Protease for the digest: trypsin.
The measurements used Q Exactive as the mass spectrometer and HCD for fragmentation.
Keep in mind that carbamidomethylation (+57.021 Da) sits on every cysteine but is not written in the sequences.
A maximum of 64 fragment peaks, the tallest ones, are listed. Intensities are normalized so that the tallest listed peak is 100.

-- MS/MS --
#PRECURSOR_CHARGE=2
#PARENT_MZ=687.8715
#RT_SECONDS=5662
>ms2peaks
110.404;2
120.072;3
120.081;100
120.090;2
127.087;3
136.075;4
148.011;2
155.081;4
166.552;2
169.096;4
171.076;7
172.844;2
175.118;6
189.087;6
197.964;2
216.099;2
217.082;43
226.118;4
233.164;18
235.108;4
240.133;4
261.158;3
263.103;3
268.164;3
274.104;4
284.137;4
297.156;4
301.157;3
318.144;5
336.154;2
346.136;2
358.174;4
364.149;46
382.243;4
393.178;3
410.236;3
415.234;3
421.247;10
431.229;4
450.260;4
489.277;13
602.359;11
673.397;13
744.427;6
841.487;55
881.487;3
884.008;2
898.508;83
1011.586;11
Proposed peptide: TDFIGPAAISQVR
Confidence: firm, 99%
Formula: C61H99N17O19; Precursor mass error: -1.4 ppm; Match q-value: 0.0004; Observed mass: 1373.728 Da
Annotation:
y1: 175.118
y4: 489.277
y5: 602.359
y6: 673.397
y7: 744.427
y8: 841.487
y8++: 421.247
y9: 898.508
y10: 1011.586
b2: 217.082
b3: 364.149
y9-NH3: 881.487
b3-H2O: 346.136
a2: 189.087
a3: 336.154
int(GP-CO): 127.087
int(GP): 155.081
int(PA): 169.096
int(SQ): 216.099
int(GPA): 226.118
int(FI-CO): 233.164
int(DF-CO): 235.108
int(PAA): 240.133
int(FI): 261.158
int(DF): 263.103
int(IGP): 268.164
int(GPAA): 297.156
int(FIGP): 415.234
imm F: 120.081